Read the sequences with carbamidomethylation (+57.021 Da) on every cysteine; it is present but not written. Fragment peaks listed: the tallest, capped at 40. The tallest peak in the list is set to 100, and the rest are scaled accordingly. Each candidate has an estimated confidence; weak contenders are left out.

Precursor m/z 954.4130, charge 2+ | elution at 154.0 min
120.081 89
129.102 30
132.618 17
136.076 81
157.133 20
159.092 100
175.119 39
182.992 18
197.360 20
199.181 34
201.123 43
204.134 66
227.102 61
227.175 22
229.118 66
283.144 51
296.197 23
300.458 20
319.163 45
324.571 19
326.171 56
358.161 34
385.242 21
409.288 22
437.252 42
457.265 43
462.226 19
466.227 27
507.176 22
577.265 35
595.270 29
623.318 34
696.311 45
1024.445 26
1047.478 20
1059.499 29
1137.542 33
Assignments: 204.134 = y_2 +GK | 319.163 = y_3 +D | 466.227 = y_4 +F | 595.270 = y_5 +E | 696.311 = y_6 +T | 229.118 = b_2 +ID | 358.161 = b_3 +E | 129.102 = y_1-H2O | 577.265 = y_5-H2O | 201.123 = a_2 | 120.081 = Imm-F | 136.076 = Imm-Y | 159.092 = Imm-W
Match: IDEWMM[Oxidation]NYLTEFDGK
Confidence: toss-up
Other possibilities: IDEWM[Oxidation]MNYLTEFDGK - long shot
Species: Proteus mirabilis
Precursor neutral mass: 1906.811 Da

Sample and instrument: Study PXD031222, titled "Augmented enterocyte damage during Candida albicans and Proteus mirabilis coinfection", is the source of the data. The study covers Candida albicans and Proteus mirabilis HI4320. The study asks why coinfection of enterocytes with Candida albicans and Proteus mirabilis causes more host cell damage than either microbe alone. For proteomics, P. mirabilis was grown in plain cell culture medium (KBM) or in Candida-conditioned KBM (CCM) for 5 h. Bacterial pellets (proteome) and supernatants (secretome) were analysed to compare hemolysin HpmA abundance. The sample: strain: HI4320; medium: KBM cell culture medium; treatment: none (unconditioned medium); time: 5 h. The digest was prepared with trypsin. The measurements were made on Q Exactive HF.